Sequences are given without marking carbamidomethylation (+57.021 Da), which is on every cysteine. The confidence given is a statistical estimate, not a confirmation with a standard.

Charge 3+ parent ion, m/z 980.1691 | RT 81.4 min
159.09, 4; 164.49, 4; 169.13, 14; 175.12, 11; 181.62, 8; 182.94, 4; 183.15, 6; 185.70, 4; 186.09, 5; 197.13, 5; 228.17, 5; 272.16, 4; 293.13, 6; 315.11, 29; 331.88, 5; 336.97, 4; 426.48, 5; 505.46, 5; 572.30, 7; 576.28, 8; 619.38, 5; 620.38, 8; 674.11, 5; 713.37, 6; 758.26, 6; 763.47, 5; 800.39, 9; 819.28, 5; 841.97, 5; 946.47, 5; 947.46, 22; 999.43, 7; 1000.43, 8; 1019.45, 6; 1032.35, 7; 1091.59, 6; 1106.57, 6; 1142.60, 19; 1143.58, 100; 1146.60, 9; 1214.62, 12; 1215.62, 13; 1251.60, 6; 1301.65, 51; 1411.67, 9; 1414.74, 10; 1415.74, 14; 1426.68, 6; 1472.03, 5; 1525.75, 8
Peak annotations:
- 175.12: y1
- 713.37: y5
- 800.39: y6
- 947.46: y7
- 1143.58: y9
- 572.30: y9++
- 1214.62: y10
- 1301.65: y11
- 1414.74: y12
- 228.17: b2
- 1411.67: b12
- 169.13: internal PV-CO
- 186.09: internal QG
- 197.13: internal PV
- 272.16: internal ISA
- 576.28: internal PPFYA
- 1215.62: y10 13C
- 1415.74: y12 13C
Leading candidate: VKPPFYAMYEQGLISAPVFSFYLN[Deamidated]R
Est. probability: 85%
Competing matches: none
PTMs: deamidation on N24
Mass error: +2.7 ppm
Cleavages seen: 10 of 24
Source protein: Cathepsin D (cathD, Q7K485)
Measured neutral mass: 2937.485 Da
Residues the ladder does not order: V1-K2, P3-G12, P17-V18, F21-N24

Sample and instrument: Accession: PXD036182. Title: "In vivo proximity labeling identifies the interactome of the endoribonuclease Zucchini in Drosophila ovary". Organism of origin: Drosophila melanogaster. Recorded for this sample: material: ovary; extract: streptavidin-enriched biotinylated peptides. Digestion: trypsin. Note that the data were acquired on Orbitrap Eclipse with HCD fragmentation.